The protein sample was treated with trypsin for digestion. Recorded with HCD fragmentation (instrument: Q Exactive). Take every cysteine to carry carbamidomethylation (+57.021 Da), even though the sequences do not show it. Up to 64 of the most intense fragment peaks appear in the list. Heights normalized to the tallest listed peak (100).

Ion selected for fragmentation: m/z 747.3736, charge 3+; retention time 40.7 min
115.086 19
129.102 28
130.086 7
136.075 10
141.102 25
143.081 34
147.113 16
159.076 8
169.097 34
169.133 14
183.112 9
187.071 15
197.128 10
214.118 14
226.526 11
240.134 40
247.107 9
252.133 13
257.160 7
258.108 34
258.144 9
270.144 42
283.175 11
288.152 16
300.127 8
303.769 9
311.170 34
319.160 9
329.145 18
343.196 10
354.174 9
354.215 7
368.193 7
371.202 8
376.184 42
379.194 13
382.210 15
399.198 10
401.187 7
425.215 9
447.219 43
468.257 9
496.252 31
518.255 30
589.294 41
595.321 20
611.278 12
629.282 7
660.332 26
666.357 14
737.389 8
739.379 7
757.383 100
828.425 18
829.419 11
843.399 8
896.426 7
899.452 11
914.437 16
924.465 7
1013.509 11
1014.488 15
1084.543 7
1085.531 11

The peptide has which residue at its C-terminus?
Lysine (K).

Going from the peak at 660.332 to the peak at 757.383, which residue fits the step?
The match is proline (P): gap 97.051, residue mass 97.053.

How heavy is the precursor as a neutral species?
Take the m/z, subtract 1.00728, multiply what remains by 3, and you get 2239.099 Da.

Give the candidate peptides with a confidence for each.
1. LSSMPVGGGGAVAAADAAPAAAAGGDK (confident, 99%)

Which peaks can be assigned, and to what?
int AA-CO 115.086
y(1)-H2O 129.102
y(1)-NH3 130.086
int AP-CO 141.102
int AA 143.081
y(1) 147.113
int AD-CO 159.076
int AP 169.097
int PV-CO 169.133
b(2)-H2O 183.112
int AD 187.071
int PV 197.128
int VGG 214.118
int AAP 240.134
int AAD 258.108
b(3)-H2O 270.144
b(3) 288.152
int PVGG 311.170
y(3) 319.160
int AAAD 329.145
int PVGGG 368.193
y(4) 376.184
y(9)++ 379.194
int PAAAA 382.210
b(4)-H2O 401.187
int PVGGGG 425.215
y(5) 447.219
y(6) 518.255
y(7) 589.294
y(8) 660.332
y(9)-H2O 739.379
y(9) 757.383
y(10) 828.425
b(10) 843.399
b(11)-H2O 896.426
y(11) 899.452
b(11) 914.437
b(12) 1013.509
y(12) 1014.488
b(13) 1084.543
y(13) 1085.531